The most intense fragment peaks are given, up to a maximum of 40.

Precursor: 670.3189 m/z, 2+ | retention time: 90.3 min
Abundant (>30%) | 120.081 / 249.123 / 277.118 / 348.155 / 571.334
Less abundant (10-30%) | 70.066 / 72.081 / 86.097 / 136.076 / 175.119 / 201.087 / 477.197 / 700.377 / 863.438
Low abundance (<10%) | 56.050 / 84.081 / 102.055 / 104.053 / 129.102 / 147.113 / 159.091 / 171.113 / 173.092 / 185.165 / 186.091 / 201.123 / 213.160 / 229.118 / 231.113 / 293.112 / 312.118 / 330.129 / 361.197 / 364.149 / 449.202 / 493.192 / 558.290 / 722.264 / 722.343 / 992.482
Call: FEAEYEPLWR 99%
PTMs: none | Chemical formula: C64H86N14O18 | Theoretical neutral mass: 1338.6245 Da | From protein: Voltage-gated potassium channel protein beta-2 subunit (CNAG_04209, J9VR76) | Protein's organism: Cryptococcus neoformans | Residues whose order the peaks leave open: F1-E2, P7-L8
Identified fragments: immonium P 70.07, immonium L/I 86.10, immonium E 102.06, immonium F 120.08, immonium Y 136.08, immonium W 159.09, internal EA-CO 173.09, y1 175.12, internal EA 201.09, a2 249.12, b2 277.12, internal EY 293.11, internal EAE-H2O 312.12, internal EAE 330.13, b3 348.16, y2 361.20, internal AEY 364.15, a4 449.20, b4 477.20, internal EAEY 493.19, y4 571.33, y5 700.38, y6 863.44, y7 992.48

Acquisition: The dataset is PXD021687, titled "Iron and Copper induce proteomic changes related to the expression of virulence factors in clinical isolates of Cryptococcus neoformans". The sample analysed here came from Cryptococcus neoformans VNI. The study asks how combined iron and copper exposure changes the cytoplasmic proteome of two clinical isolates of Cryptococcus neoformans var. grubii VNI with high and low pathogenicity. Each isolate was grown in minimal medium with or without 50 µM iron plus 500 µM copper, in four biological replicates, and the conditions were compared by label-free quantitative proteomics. Experimental condition: strain: clinical isolate 2807 (VNI); material: cytoplasmic protein extract of yeast cells; medium: minimal medium. Digestion enzyme: trypsin. Measured on Q Exactive HF.